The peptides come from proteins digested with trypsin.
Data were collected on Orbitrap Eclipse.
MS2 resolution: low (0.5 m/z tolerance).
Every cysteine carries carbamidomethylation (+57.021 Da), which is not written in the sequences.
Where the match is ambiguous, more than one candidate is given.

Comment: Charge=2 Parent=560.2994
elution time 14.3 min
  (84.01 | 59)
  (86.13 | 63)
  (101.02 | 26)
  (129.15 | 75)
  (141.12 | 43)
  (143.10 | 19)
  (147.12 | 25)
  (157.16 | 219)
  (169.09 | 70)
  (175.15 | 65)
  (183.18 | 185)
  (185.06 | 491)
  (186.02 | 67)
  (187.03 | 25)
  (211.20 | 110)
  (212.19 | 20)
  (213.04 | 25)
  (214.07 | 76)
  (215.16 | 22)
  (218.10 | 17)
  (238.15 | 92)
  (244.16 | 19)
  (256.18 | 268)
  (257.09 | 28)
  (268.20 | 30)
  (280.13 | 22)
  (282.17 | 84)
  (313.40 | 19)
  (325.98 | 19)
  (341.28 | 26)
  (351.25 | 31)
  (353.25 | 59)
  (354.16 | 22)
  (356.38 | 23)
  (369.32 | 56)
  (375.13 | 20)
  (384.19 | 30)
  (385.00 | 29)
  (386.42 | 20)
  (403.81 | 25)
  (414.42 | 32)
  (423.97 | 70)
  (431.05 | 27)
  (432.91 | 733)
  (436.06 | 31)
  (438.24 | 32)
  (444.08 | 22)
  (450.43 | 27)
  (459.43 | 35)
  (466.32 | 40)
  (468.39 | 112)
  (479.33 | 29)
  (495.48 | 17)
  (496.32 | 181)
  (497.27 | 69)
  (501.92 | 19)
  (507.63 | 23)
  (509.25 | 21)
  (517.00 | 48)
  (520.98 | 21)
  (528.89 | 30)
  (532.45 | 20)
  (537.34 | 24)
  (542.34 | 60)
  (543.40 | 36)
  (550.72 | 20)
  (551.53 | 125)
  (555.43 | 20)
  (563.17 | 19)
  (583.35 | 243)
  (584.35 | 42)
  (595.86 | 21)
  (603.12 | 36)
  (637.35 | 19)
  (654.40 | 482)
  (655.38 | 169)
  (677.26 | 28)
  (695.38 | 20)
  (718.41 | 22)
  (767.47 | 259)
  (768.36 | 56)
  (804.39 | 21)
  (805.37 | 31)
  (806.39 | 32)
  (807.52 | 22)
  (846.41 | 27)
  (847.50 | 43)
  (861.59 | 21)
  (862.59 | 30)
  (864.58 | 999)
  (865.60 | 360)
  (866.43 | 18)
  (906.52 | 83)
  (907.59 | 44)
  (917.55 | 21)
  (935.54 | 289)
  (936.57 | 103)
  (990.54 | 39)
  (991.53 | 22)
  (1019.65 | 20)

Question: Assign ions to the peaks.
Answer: y8 at 864.58, y8^2 at 432.91, b2 at 185.06, y6 at 654.40, y8 M+1 at 865.60, y9 at 935.54, b3 at 256.18, y7 at 767.47, y5 at 583.35, a2 or y1-H2O at 157.16, y4 at 496.32, y6 M+1 at 655.38, precursor-H2O^2 at 551.53, y9^2 at 468.39, y9 M+1 at 936.57, b3-H2O at 238.15, y4 M+1 at 497.27, y1 at 175.15, L/I immonium at 86.13, b4 at 353.25, y7 M+1 at 768.36, y8-NH3 at 847.50, y5 M+1 at 584.35, b5 at 466.32, y4-NH3 at 479.33, b6 at 537.34

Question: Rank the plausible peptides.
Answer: SPAPLASPHSR (almost certain)

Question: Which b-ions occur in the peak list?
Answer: b2, b3, b4, b5 and b6.

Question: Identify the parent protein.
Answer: Membrane protein FtsH1 (TGME49_259260, S8F7C1), residues 573 to 583.

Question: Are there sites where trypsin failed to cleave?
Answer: None present.